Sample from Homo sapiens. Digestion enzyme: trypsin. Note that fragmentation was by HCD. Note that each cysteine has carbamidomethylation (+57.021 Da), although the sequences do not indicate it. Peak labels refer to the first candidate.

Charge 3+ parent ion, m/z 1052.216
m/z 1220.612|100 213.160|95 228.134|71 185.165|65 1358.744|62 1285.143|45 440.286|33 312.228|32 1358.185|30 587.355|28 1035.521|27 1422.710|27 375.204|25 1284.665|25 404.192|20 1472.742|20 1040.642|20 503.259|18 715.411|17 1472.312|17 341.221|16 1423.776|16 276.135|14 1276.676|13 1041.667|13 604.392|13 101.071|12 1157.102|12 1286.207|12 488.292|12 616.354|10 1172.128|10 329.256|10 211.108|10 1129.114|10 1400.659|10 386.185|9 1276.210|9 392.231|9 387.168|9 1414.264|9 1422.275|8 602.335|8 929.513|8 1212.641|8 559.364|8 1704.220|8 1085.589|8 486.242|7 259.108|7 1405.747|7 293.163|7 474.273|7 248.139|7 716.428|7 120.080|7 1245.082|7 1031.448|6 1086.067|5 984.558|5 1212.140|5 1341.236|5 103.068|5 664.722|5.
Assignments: y9 (1040.642); y18++ (1035.521); y22++ (1220.612); y24++ +FQ (1358.185); b2 +VI (213.160); b3 +V (312.228); b4 +Q (440.286); b5 +F (587.355); b6 +Q (715.411); b10 (1085.589); a2 (185.165); a5 (559.364); internal-VQ (228.134); internal-QF-CO (248.139); internal-QF (276.135); internal-IVQ (341.221); internal-VQF (375.204); internal-QFQ (404.192); internal-VQFQ (503.259); imm Q (101.071); imm F (120.080)
Peptide matches:
#1 VIVQFQPSSVPDEWGTTQDGQTRPRVVK (0.90)
Modified residues: none | Theoretical neutral mass: 3153.6207 Da | Bonds covered: 7 of 27 | Protein's organism: Homo sapiens | Order not shown by the fragments: V1-I2, P7-V10, P11-D19, G20-K28